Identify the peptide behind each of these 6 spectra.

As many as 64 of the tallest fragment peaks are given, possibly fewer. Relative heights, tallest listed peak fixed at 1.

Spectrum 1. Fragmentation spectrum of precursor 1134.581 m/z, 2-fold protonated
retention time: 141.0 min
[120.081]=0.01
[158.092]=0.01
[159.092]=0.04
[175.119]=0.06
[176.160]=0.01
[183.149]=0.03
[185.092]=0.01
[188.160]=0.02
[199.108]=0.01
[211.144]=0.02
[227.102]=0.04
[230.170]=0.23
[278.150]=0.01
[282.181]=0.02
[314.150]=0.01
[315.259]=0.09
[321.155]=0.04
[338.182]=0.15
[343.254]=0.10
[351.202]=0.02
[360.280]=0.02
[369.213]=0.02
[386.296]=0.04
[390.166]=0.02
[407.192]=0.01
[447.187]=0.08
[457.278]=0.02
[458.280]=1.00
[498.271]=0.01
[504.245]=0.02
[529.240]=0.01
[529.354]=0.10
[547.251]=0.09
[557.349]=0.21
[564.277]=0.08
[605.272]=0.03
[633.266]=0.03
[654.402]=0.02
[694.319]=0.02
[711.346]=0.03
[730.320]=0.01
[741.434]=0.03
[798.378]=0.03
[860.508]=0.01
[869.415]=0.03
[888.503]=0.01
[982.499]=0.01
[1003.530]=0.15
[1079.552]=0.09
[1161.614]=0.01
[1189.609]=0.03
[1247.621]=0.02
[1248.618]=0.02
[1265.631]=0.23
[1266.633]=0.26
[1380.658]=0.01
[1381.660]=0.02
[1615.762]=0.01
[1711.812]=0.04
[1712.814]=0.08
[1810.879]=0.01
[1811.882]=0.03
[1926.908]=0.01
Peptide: [TMT6plex]-LDVPSFDWPIASFPEYR
Confidence: very strong
Modified residues: a TMT 6/10/11-plex tag on the N-terminus
Matched intensity: 94%
Cleavages seen: 15 of 16
Peak annotations: 175.119 = y1 +R, 338.182 = y2 +Y, 564.277 = y4 +PE, 711.346 = y5 +F, 798.378 = y6 +S, 869.415 = y7 +A, 982.499 = y8 +I, 1079.552 = y9 +P, 1265.631 = y10 +W, 1380.658 = y11 +D, 1711.812 = y14 +PSF, 1810.879 = y15 +V, 343.254 = b1 +[TMT6plex]-L, 458.280 = b2 +D, 557.349 = b3 +V, 654.402 = b4 +P, 741.434 = b5 +S, 888.503 = b6 +F, 1003.530 = b7 +D, 1189.609 = b8 +W, 158.092 = y1-NH3, 321.155 = y2-NH3, 547.251 = y4-NH3, 694.319 = y5-NH3, 1247.621 = y10-H2O, 315.259 = a1, 529.354 = a3, 860.508 = a6, 1161.614 = a8, 183.149 = internal-PI-CO, 185.092 = internal-PS, 199.108 = internal-PE-CO, 211.144 = internal-PI, 227.102 = internal-PE, 282.181 = internal-PIA, 369.213 = internal-PIAS, 390.166 = internal-PEY, 447.187 = internal-PSFD, 633.266 = internal-PSFDW, 730.320 = internal-PSFDWP, 120.081 = Imm-F, 159.092 = Imm-W, 230.170 = whole tag, 1248.618 = y10-H2O isotope, 1266.633 = y10 isotope, 1381.660 = y11 isotope, 1712.814 = y14 isotope, 1811.882 = y15 isotope

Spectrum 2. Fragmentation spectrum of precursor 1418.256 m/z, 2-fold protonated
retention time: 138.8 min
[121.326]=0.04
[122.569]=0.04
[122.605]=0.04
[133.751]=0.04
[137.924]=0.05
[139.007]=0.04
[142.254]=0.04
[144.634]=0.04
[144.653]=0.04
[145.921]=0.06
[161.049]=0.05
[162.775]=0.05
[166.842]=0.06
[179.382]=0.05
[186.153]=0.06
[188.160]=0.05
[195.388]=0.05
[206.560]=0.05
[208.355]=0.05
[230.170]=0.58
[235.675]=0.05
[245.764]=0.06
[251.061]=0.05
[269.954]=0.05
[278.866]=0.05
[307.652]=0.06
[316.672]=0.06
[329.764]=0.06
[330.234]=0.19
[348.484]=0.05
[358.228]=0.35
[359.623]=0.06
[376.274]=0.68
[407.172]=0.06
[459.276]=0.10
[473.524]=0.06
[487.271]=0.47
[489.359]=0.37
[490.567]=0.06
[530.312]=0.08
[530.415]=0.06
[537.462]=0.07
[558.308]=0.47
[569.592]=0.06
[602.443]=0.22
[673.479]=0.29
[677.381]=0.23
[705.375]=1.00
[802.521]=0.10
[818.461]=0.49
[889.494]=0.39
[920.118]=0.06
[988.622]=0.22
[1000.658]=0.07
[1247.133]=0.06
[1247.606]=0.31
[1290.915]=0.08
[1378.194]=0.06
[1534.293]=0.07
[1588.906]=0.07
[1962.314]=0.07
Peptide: [TMT6plex]-QEAFLANEDLGDSLDSVEALIK[TMT6plex]
Confidence: very strong
Modified residues: a TMT 6/10/11-plex tag on the N-terminus and a TMT 6/10/11-plex tag on K22
Matched intensity: 74%
Cleavages seen: 13 of 21
From protein: Spectrin alpha chain (alpha-Spec, P13395)
Species: Drosophila melanogaster
Peak annotations: 376.274 = y1 +K[TMT6plex], 489.359 = y2 +I, 602.443 = y3 +L, 673.479 = y4 +A, 802.521 = y5 +E, 988.622 = y7 +SV, 1588.906 = y13, 358.228 = b1 +[TMT6plex]-Q, 487.271 = b2 +E, 558.308 = b3 +A, 705.375 = b4 +F, 818.461 = b5 +L, 889.494 = b6 +A, 1247.606 = b9 +NED, 330.234 = a1, 459.276 = a2, 530.312 = a3, 677.381 = a4, 230.170 = whole tag

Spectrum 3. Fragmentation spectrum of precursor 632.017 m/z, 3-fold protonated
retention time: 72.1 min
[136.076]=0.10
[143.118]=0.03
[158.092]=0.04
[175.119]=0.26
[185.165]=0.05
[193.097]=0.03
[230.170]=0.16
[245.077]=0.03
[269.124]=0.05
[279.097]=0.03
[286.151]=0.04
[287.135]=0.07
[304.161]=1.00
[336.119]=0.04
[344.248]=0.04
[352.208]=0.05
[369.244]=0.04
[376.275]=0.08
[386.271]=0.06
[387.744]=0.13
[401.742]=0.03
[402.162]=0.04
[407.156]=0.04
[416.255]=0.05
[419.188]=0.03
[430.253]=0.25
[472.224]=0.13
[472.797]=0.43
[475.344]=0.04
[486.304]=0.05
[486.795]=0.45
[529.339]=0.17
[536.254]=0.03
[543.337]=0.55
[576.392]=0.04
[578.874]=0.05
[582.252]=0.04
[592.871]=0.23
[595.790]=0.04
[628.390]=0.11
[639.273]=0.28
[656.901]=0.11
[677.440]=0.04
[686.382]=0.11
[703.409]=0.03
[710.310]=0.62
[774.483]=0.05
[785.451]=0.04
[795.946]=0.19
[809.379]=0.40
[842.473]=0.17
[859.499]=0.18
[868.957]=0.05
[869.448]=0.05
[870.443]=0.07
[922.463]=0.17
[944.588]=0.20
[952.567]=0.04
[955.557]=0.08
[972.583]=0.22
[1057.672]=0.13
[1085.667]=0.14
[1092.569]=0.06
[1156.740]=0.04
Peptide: [TMT6plex]-RPYGVGLLVAGYDER
Confidence: very strong
Modified residues: a TMT 6/10/11-plex tag on the N-terminus
Matched intensity: 79%
Cleavages seen: 12 of 14
From protein: Proteasome subunit alpha type-1 (Prosalpha6, P12881)
Species: Drosophila melanogaster
Peak annotations: 175.119 = y1 +R, 304.161 = y2 +E, 419.188 = y3 +D, 582.252 = y4 +Y, 639.273 = y5 +G, 710.310 = y6 +A, 809.379 = y7 +V, 922.463 = y8 +L, 1092.569 = y10 +GL, 386.271 = b1 +[TMT6plex]-R, 703.409 = b4 +PYG, 352.208 = b4^2, 401.742 = b5^2 +V, 859.499 = b6 +G, 430.253 = b6^2, 972.583 = b7 +L, 486.795 = b7^2, 1085.667 = b8 +L, 543.337 = b8^2, 592.871 = b9^2 +V, 628.390 = b10^2 +A, 656.901 = b11^2 +G, 795.946 = b13^2 +YD, 158.092 = y1-NH3, 286.151 = y2-H2O, 287.135 = y2-NH3, 402.162 = y3-NH3, 686.382 = b4-NH3, 785.451 = b5-NH3, 842.473 = b6-NH3, 955.557 = b7-NH3, 944.588 = a7, 1057.672 = a8, 245.077 = internal-DE, 279.097 = internal-YD, 336.119 = internal-GYD, 407.156 = internal-AGYD, 136.076 = Imm-Y, 230.170 = whole tag

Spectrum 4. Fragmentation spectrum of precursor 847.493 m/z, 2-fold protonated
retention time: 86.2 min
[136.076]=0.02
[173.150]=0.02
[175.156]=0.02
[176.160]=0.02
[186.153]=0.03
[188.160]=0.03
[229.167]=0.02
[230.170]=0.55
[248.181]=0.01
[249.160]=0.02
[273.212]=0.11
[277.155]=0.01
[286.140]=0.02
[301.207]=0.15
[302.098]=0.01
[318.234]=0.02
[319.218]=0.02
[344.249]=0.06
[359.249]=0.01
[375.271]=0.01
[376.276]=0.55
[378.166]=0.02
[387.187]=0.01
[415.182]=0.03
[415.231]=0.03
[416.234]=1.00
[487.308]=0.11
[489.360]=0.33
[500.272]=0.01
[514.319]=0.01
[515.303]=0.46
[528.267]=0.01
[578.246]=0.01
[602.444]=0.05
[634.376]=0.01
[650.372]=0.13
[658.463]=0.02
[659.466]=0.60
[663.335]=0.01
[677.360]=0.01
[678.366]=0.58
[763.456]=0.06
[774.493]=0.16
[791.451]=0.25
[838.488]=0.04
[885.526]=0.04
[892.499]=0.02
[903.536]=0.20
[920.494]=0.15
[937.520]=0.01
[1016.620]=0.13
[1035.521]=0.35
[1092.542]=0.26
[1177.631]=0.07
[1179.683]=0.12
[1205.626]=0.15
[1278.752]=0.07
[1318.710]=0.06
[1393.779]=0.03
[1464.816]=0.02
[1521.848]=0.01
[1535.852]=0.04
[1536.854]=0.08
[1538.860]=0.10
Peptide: [TMT6plex]-ADVYIEDGIIK[TMT6plex]
Confidence: very strong
Modified residues: a TMT 6/10/11-plex tag on the N-terminus and a TMT 6/10/11-plex tag on K11
Matched intensity: 91%
Cleavages seen: 10 of 10
Peak annotations: 376.276 = y1 +K[TMT6plex], 489.360 = y2 +I, 602.444 = y3 +I, 659.466 = y4 +G, 774.493 = y5 +D, 903.536 = y6 +E, 1016.620 = y7 +I, 1179.683 = y8 +Y, 1278.752 = y9 +V, 1393.779 = y10 +D, 301.207 = b1 +[TMT6plex]-A, 416.234 = b2 +D, 515.303 = b3 +V, 678.366 = b4 +Y, 791.451 = b5 +I, 920.494 = b6 +E, 1035.521 = b7 +D, 1092.542 = b8 +G, 1205.626 = b9 +I, 1318.710 = b10 +I, 359.249 = y1-NH3, 885.526 = y6-H2O, 273.212 = a1, 487.308 = a3, 650.372 = a4, 763.456 = a5, 892.499 = a6, 1177.631 = a9, 838.488 = precursor-H2O^2, 249.160 = internal-YI-CO, 277.155 = internal-YI, 286.140 = internal-DGI, 302.098 = internal-EDG, 378.166 = internal-DVY, 415.182 = internal-IEDG, 136.076 = Imm-Y, 230.170 = whole tag

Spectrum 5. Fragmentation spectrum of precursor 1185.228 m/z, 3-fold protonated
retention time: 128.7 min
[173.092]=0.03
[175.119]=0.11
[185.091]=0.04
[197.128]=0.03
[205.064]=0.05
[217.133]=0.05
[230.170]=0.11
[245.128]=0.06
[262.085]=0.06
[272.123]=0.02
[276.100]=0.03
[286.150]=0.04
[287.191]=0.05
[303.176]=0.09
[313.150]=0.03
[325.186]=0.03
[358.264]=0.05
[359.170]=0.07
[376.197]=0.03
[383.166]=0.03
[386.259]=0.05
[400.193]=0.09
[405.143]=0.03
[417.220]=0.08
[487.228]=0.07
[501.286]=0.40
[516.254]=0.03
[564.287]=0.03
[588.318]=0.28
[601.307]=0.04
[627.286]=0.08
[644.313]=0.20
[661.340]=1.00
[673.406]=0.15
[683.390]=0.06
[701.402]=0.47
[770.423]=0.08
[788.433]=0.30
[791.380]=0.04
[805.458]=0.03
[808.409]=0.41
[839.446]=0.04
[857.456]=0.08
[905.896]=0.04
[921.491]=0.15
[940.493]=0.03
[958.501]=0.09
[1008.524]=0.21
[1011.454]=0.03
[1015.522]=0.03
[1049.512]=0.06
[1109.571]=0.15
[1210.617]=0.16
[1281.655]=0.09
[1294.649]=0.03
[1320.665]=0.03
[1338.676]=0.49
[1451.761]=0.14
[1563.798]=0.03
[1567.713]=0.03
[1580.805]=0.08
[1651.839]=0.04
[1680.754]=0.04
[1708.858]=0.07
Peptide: [+229.1629]-GVDSISCTGM[+15.9949]ATICNM[+15.9949]GAEIGATTSLFPFNQR
Confidence: strong
From protein: Aconitate hydratase, mitochondrial (mAcon1, Q9VIE8)
Species: Drosophila melanogaster
Peak annotations: 175.119 = y1 +R, 303.176 = y2 +Q, 417.220 = y3 +N, 564.287 = y4 +F, 661.340 = y5 +P, 808.409 = y6 +F, 921.491 = y7 +L, 1008.524 = y8 +S, 1109.571 = y9 +T, 1210.617 = y10 +T, 1281.655 = y11 +A, 1338.676 = y12 +G, 1451.761 = y13 +I, 1580.805 = y14 +E, 1651.839 = y15 +A, 1708.858 = y16 +G, 287.191 = b1 +[+229.1629]-G, 386.259 = b2 +V, 501.286 = b3 +D, 588.318 = b4 +S, 701.402 = b5 +I, 788.433 = b6 +S, 1049.512 = b9 +CTG, 286.150 = y2-NH3, 400.193 = y3-NH3, 644.313 = y5-NH3, 791.380 = y6-NH3, 1320.665 = y12-H2O, 683.390 = b5-H2O, 770.423 = b6-H2O, 1680.754 = b15-H2O, 358.264 = a2, 673.406 = a5, 173.092 = internal-AT, 205.064 = internal-CT, 217.133 = internal-FP-CO, 245.128 = internal-FP, 262.085 = internal-NM[+15.9949], 276.100 = internal-GM[+15.9949]A, 359.170 = internal-PFN, 405.143 = internal-M[+15.9949]GAE, 487.228 = internal-PFNQ, 230.170 = whole tag

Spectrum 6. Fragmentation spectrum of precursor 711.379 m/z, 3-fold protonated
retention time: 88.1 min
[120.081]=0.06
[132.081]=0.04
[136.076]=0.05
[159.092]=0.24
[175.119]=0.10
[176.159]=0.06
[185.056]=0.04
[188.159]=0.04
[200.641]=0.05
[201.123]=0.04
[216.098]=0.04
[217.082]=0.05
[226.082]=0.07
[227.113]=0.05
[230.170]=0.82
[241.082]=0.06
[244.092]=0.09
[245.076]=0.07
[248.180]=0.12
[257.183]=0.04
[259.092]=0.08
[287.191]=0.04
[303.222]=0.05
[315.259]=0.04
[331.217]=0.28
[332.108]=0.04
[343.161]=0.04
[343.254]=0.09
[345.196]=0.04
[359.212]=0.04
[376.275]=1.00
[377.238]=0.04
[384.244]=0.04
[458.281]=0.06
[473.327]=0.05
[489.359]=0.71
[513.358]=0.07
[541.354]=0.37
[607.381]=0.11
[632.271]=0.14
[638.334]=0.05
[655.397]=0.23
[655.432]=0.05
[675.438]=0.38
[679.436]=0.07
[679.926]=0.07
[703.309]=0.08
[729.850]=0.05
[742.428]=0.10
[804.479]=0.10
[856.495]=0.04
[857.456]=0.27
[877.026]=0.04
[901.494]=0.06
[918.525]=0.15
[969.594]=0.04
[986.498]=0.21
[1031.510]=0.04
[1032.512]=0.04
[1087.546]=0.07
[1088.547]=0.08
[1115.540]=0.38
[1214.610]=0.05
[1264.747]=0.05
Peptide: [TMT6plex]-TPINSDEEVNEWLK[TMT6plex]
Confidence: very strong
Modified residues: a TMT 6/10/11-plex tag on the N-terminus and a TMT 6/10/11-plex tag on K14
Matched intensity: 76%
Cleavages seen: 12 of 13
From protein: GH07301p (CT9987, Q9W0J9)
Species: Drosophila melanogaster
Peak annotations: 376.275 = y1 +K[TMT6plex], 489.359 = y2 +L, 675.438 = y3 +W, 804.479 = y4 +E, 918.525 = y5 +N, 331.217 = b1 +[TMT6plex]-T, 541.354 = b3 +PI, 655.397 = b4 +N, 742.428 = b5 +S, 857.456 = b6 +D, 986.498 = b7 +E, 1115.540 = b8 +E, 1214.610 = b9 +V, 901.494 = y5-NH3, 303.222 = a1, 513.358 = a3, 1087.546 = a8, 216.098 = internal-NE-CO, 217.082 = internal-DE-CO, 226.082 = internal-NE-H2O, 241.082 = internal-EE-H2O, 244.092 = internal-NE, 245.076 = internal-DE, 259.092 = internal-EE, 332.108 = internal-SDE, 343.161 = internal-EVN, 159.092 = Imm-W, 230.170 = whole tag, 1088.547 = a8 isotope

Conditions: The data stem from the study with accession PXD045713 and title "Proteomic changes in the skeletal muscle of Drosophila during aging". Species of origin: Drosophila melanogaster. Enzymatic digestion was performed using trypsin. How were the spectra acquired? On Orbitrap Fusion, using HCD.